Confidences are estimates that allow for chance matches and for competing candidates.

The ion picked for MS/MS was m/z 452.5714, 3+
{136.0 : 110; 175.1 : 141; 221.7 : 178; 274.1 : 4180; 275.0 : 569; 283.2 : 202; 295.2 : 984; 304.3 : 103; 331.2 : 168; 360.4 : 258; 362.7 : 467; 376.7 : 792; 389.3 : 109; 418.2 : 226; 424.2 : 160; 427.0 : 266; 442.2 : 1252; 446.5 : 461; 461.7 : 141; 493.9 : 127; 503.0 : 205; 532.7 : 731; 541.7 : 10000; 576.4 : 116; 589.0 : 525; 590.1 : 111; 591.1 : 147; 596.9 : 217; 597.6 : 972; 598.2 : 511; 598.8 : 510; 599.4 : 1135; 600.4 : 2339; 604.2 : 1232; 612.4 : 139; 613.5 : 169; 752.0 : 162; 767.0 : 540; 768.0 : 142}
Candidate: (tmtpro)-HFYTNDVR, high, 99%
Modifications: a TMTpro tag on the N-terminus
Elemental formula: C55[13C]7H91N15[15N]2O17
Calculated mass: 1354.6954 Da
Mass error: -2.3 ppm
Share of listed intensity explained: 66%
Bonds covered: 5 of 7
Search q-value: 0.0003
Residues the ladder does not order: N5-D6, V7-R8
Peak identities: 274.1 -> y2, 295.2 -> b2 2+, 376.7 -> b3 2+, 418.2 -> b4-H2O 2+, 427.0 -> b4 2+, 442.2 -> b1, 446.5 -> precursor-H2O 3+, 503.0 -> y4, 532.7 -> b6-H2O 2+, 541.7 -> b6 2+, 604.2 -> y5

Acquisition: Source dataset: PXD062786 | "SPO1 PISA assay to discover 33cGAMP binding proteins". In terms of species, the sample is from Bacillus phage SPO1. Sample details: material: phage-infected cell lysate; extract: soluble protein after heat treatment (PISA); multiplexed conditions: buffer control, 3′3′-cGAMP 200 µM, 3′3′-cGG 200 µM; heat gradient 48–58 °C. Protease for the digest: trypsin. The fragmentation method was CID, and the measurements were made on Orbitrap Eclipse. Low-resolution MS/MS; allow 0.5 m/z on fragment masses.